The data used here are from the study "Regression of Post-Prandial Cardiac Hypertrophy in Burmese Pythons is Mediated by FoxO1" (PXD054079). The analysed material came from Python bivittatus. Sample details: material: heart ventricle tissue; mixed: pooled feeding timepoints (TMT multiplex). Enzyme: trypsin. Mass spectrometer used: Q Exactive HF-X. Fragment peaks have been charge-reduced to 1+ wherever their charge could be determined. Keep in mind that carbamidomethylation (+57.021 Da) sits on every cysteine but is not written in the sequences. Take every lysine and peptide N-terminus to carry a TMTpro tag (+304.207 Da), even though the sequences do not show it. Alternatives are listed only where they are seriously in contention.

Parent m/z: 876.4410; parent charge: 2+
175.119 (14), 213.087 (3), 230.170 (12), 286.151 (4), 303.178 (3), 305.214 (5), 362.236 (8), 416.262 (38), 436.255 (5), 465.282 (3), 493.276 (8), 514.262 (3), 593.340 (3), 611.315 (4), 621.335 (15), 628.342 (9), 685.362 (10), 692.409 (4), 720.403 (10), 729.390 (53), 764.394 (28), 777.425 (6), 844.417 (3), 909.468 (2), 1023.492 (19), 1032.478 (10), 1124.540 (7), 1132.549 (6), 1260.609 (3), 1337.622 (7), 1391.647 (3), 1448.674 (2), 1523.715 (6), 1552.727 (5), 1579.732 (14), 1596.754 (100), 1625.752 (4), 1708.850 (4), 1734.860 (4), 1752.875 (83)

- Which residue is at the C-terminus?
  Residue: arginine (R).

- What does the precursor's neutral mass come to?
  1750.867 Da, which is the difference m/z − 1.00728 multiplied by 2.

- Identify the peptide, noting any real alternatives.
  GMQVGMDTPDIQR (near certain, 99%)

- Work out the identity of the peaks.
  175.119 y1; 303.178 y2; 416.262 y3; 628.342 y5; 729.390 y6; 844.417 y7; 1032.478 y9; 362.236 b1; 493.276 b2; 621.335 b3; 720.403 b4; 777.425 b5; 1023.492 b7; 1124.540 b8; 286.151 y2-NH3; 514.262 y4-NH3; 611.315 y5-NH3; 465.282 a2; 593.340 a3; 692.409 a4; 213.087 internal PD; 305.214 whole tag

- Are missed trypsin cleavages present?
  No missed sites.

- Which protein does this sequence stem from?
  Nebulette isoform X1 (NEBL, A0A9F2NVJ8), residues 533 to 545.

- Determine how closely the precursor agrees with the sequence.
  We calculate m/z 876.4406, so the error is +0.4 ppm.

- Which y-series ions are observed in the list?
  y1, y2, y3, y5, y6, y7 and y9.